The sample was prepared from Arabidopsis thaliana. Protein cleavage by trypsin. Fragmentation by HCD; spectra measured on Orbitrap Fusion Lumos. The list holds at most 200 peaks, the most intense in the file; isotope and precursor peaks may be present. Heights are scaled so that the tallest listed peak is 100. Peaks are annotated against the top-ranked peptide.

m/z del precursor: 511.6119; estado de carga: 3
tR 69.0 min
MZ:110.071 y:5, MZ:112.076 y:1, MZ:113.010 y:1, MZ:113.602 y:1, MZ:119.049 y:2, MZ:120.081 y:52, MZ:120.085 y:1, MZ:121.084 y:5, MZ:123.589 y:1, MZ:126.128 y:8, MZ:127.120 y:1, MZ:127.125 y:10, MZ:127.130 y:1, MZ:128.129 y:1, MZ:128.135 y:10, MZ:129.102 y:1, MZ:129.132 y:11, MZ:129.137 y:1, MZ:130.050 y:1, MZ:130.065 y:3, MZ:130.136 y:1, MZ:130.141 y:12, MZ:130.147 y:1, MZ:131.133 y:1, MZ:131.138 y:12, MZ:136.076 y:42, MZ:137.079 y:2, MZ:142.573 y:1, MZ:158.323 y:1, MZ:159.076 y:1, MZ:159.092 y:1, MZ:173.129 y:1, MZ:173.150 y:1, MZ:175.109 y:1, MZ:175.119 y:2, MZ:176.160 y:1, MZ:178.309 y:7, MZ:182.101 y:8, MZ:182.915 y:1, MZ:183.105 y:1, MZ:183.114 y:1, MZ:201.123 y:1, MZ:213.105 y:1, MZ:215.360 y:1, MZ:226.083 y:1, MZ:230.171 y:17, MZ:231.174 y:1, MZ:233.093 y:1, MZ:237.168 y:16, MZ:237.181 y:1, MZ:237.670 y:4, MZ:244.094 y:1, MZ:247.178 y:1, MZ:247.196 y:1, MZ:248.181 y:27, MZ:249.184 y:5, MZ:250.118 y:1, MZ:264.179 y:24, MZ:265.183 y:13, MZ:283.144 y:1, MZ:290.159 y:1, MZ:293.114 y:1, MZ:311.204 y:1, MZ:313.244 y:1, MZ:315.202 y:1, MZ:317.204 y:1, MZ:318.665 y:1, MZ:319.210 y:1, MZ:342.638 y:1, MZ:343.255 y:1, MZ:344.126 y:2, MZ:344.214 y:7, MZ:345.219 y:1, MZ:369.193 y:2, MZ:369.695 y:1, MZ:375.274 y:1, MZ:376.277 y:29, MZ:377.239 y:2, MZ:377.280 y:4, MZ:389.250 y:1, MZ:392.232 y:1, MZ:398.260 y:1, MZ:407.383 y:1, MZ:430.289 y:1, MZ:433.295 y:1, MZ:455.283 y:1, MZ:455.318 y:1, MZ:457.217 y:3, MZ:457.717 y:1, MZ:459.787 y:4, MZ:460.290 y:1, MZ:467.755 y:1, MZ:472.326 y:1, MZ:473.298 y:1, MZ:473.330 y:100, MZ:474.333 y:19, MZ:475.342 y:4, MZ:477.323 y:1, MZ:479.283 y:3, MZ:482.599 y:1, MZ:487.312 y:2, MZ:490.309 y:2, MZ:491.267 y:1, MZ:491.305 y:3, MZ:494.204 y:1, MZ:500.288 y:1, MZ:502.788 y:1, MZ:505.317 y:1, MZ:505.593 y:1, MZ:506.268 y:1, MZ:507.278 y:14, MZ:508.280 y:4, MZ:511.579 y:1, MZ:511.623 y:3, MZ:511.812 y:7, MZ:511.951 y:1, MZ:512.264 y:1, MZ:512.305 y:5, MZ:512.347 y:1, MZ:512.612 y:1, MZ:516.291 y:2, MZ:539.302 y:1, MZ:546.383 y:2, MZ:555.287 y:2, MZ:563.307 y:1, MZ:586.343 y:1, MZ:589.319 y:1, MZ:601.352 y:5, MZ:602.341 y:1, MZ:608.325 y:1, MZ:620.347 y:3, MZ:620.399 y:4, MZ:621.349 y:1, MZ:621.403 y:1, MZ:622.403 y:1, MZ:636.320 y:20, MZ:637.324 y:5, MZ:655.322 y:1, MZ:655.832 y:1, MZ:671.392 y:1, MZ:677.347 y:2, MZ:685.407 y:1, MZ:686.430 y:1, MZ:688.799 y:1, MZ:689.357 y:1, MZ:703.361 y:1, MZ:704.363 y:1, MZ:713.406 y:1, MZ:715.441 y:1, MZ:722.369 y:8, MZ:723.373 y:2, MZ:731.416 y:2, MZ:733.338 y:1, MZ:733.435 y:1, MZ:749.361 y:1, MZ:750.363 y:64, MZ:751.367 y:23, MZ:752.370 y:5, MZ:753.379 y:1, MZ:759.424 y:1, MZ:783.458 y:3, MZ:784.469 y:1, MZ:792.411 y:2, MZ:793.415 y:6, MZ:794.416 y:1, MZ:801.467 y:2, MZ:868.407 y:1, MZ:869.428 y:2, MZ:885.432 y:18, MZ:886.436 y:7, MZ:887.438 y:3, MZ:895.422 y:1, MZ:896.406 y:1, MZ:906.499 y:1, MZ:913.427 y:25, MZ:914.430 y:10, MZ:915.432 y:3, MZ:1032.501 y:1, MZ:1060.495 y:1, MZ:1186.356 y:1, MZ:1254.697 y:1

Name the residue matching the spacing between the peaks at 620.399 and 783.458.
The distance between the peaks is 163.059, which fits the residue mass of tyrosine (Y), 163.063.

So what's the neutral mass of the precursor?
Taking the proton mass 1.00728 off the m/z and then multiplying by 3 gives 1531.814 Da.

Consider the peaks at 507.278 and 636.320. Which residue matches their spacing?
Between the peaks lies a gap of 129.042, matching glutamate (E), for which the residue mass is 129.043.

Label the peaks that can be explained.
  473.330 y2
  750.363 b4
  120.081 Imm-F
  136.076 Imm-Y
  376.277 y1
  913.427 b5
  751.367 b4 isotope
  636.320 b3
  474.333 y2 isotope
  885.432 a5
  230.171 whole tag
  237.168 y2 2+
  507.278 b2
  130.141 reporter
  131.138 reporter
  129.132 reporter
  127.125 reporter
  914.430 b5 isotope
  128.135 reporter
  126.128 reporter
  722.369 a4
  886.436 a5 isotope
  344.214 b1
  752.370 b4 2nd isotope
  121.084 Imm-F isotope
  637.324 b3 isotope
  377.280 y1 isotope
  237.670 y2 2+ isotope
  508.280 b2 isotope
  620.399 y3
  915.432 b5 2nd isotope
  479.283 a2
  783.458 y4
  887.438 a5 2nd isotope
  723.373 a4 isotope
  137.079 Imm-Y isotope
  231.174 whole tag isotope
  608.325 a3
  621.403 y3 isotope
  226.083 internal EN-H2O
  130.147 reporter
  129.137 reporter
  1060.495 b6
  733.338 b4-NH3
  293.114 internal YE
  896.406 b5-NH3
  128.129 reporter
  127.120 reporter
  455.318 y2-H2O
  895.422 b5-H2O
  131.133 reporter
  392.232 y4 2+
  130.136 reporter
  1032.501 a6
  622.403 y3 2nd isotope
  753.379 b4 3rd isotope
  244.094 internal EN
  127.130 reporter
  345.219 b1 isotope

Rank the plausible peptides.
#1 [TMT6plex]-NYENYFPK[TMT6plex] (0.99)

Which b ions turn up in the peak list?
b1, b2, b3, b4, b5 and b6.

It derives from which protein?
ATP-dependent zinc metalloprotease FTSH 3, mitochondrial (FTSH3, Q84WU8), residues 92 to 99; number of other genes with the same peptide: 1.

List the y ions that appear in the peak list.
y1, y2, y3 and y4.